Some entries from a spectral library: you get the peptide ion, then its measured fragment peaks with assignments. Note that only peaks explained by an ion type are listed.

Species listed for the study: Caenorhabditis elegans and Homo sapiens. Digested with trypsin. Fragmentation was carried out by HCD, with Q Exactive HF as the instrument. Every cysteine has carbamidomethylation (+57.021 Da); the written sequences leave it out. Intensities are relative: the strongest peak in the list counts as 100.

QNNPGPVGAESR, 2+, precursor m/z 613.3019
101.071 = 33% a1
102.055 = 19% imm. E
127.087 = 8% int. PG-CO
155.082 = 14% int. PG
175.119 = 24% y1
212.103 = 12% int. NP
225.099 = 34% b2-H2O
226.082 = 28% b2-NH3
243.109 = 38% b2
262.152 = 29% y2
339.139 = 19% b3-H2O
340.124 = 28% b3-NH3
357.149 = 14% b3
358.189 = 17% y7 2+
435.227 = 40% y9 2+
519.253 = 42% y5
604.298 = 29% parent-H2O 2+
604.792 = 9% parent-NH3 2+
715.376 = 44% y7
772.398 = 28% y8
869.449 = 100% y9
983.496 = 18% y10
Match probability: 0.99

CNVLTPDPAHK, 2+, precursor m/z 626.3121
110.072 = 77% imm. H
129.103 = 92% y1-H2O
130.087 = 49% y1-NH3
133.044 = 24% a1
147.113 = 100% y1
258.054 = 13% b2-NH3
266.160 = 14% y2-H2O
275.081 = 95% b2
284.173 = 26% y2
346.154 = 18% a3
374.149 = 60% b3
452.262 = 89% y4
664.341 = 33% y6
765.394 = 26% y7
878.470 = 19% y8
Match probability: 0.99

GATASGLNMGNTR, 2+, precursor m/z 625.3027
101.071 = 32% a2
129.066 = 21% b2
158.092 = 15% y1-NH3
175.119 = 91% y1
212.103 = 73% b3-H2O
216.097 = 15% int. ASG
226.119 = 19% int. ATA-H2O
230.115 = 54% b3
244.129 = 12% int. ATA
283.140 = 30% b4-H2O
447.232 = 40% y4
578.274 = 28% y5
692.314 = 58% y6
805.399 = 20% y7
862.420 = 69% y8
949.452 = 100% y9
1020.489 = 26% y10
Match probability: 0.99